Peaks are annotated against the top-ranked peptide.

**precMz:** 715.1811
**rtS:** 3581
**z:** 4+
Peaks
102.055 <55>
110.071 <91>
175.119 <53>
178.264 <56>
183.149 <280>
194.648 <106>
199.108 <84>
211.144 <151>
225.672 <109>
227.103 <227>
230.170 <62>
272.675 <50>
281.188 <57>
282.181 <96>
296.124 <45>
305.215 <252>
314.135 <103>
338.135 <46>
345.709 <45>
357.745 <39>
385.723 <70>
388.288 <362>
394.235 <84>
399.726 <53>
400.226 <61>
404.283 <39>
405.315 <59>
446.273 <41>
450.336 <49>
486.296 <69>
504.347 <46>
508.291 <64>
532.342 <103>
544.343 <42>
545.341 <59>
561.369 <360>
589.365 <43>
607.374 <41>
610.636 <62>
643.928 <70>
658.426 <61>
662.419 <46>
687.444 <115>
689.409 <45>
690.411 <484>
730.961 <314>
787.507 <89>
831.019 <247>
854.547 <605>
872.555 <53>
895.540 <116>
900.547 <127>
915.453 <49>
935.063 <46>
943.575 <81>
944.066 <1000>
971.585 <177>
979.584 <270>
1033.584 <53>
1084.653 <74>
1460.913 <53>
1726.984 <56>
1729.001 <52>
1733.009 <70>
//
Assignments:
imm E 102.055
y1 175.119
internal-PI-CO 183.149
internal-EP-CO 199.108
internal-PI 211.144
internal-EP 227.103
b2-NH3^2 272.675
b2^2 281.188
internal-PIA 282.181
internal-PES-H2O 296.124
intact tag 305.215
internal-PES 314.135
b3^2 345.709
b4-NH3^2 385.723
b4^2 394.235
a1 405.315
y4 446.273
b6^2 486.296
b2-NH3 544.343
y5 545.341
b2 561.369
internal-SSK(tmtpro)-H2O 589.365
internal-SSK(tmtpro) 607.374
y9^2 643.928
y6 658.426
a3 662.419
y10^2 687.444
b3 690.411
y11^2 730.961
y12^2 787.507
y13^2 831.019
y8 854.547
a5 872.555
y14^2 895.540
b5 900.547
y15-H2O^2 935.063
y15^2 944.066
b6 971.585
y16^2 979.584
y18^2 1084.653
y11 1460.913
Possible identities: {"K(tmtpro)QEPIAPESISSK(tmtpro)PVIVTGLR": 0.99}
Mods: a TMTpro tag on K1 and a TMTpro tag on K13
Chemical formula: C116[13C]14H223N29[15N]4O37
Calculated monoisotopic mass: 2856.6934 Da
Precursor error: +0.7 ppm
Matched intensity: 78%
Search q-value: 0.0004
Organism: Mus musculus
Neutral mass: 2856.695 Da
Residues whose order the peaks leave open: K1-Q2, P14-V15, T18-L20

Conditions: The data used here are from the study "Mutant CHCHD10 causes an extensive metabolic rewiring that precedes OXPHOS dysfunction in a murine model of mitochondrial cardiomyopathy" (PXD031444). The sample material stems from Mus musculus. Proteolytic enzyme: trypsin. Mass spectrometer: Orbitrap Fusion Lumos. Fragmentation method: HCD.